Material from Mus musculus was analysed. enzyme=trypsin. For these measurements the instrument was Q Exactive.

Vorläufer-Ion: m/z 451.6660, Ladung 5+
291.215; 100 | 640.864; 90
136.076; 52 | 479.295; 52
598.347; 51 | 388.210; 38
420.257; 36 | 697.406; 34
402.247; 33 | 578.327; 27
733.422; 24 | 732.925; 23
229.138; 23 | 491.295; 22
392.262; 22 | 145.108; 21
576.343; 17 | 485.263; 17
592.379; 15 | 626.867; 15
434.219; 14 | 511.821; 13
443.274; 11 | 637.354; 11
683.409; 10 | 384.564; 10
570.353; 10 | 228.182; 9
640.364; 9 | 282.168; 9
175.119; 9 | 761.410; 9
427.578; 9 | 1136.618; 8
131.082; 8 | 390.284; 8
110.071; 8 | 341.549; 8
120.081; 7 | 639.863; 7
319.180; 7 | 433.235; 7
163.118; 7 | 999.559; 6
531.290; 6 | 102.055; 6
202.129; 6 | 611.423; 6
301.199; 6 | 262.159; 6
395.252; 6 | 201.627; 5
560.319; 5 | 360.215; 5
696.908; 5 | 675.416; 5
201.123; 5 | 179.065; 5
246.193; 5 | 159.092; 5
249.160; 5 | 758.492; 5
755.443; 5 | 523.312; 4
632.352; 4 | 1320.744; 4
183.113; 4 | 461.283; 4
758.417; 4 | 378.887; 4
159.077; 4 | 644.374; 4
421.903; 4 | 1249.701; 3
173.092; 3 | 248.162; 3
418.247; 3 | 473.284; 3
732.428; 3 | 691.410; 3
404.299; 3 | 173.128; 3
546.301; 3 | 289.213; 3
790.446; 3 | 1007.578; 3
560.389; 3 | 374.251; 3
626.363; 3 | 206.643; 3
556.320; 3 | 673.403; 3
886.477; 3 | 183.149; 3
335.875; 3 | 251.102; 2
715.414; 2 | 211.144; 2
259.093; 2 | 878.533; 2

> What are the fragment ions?
102.055: imm. E, 110.071: imm. H, 131.082: SA-CO internal, 145.108: cleaved tag, 159.077: SA internal, 173.128: LS-CO internal, 183.113: LS-H2O internal, 201.123: LS internal, 201.627: y2-H2O^2, 259.093: EE internal, 262.159: b3^2, 282.168: b1, 291.215: y1, 319.180: b4^2, 341.549: b6^3, 384.564: b7^3, 395.252: b2, 402.247: y2-H2O, 420.257: y2, 427.578: b8^3, 473.284: y3-H2O, 479.295: y8-NH3^2, 491.295: y3, 511.821: b6^2, 523.312: b3, 531.290: K(itraq4)EE internal, 560.319: y4-H2O, 576.343: b7^2, 578.327: y4, 632.352: b8-NH3^2, 637.354: b4, 640.864: b8^2, 644.374: LK(itraq4)EE internal, 673.403: y5-H2O, 691.410: y5, 697.406: b9^2, 732.428: b5-H2O, 732.925: b10^2, 733.422: b10^2 13C

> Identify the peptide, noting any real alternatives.
(itraq4)-HLQNLK(itraq4)EEIAVLSAEK(itraq4) (prob. 99%)

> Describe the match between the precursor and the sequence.
Theoretical m/z 451.6684; mass error -5.4 ppm.

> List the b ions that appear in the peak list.
b1, b2, b3, b4, b6, b7, b8, b9 and b10.

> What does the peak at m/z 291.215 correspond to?
m/z 291.215 is y1: the last residue (K), charge 1+.

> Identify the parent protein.
Mitochondria-eating protein (Spata18, Q0P557), residues 219 to 234.